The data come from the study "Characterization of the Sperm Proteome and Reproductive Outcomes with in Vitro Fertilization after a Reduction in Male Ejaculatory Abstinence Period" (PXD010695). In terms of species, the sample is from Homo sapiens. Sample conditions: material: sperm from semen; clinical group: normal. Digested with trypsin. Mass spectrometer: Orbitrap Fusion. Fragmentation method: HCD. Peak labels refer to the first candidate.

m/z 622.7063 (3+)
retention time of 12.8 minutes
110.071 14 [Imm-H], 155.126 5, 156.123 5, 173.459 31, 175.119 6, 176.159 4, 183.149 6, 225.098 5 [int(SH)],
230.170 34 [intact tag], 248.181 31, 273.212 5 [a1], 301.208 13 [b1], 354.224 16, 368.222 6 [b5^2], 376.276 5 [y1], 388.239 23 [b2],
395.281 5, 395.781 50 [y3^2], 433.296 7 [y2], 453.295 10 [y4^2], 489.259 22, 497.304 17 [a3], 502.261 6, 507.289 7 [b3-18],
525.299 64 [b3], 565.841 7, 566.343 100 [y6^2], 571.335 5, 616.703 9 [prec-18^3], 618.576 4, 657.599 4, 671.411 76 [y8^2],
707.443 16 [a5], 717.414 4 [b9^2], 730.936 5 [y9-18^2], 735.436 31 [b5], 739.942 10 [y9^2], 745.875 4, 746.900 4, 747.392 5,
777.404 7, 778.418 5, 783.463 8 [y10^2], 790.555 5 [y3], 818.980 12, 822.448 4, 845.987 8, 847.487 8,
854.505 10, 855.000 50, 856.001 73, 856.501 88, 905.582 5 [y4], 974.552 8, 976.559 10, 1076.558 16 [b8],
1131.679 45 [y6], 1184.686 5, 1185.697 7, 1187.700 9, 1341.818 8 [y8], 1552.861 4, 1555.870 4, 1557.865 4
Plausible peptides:
* [+229.1629]-ASHPIPEDK[+229.1629]GK[+229.1629] (confidence 99%)
Modifications: a TMT 6/10/11-plex tag on the N-terminus, a TMT 6/10/11-plex tag on K9 and a TMT 6/10/11-plex tag on K11 | Calculated mass: 1865.0979 Da | Error: -0.5 ppm | Backbone bonds with an ion: 8 of 10 | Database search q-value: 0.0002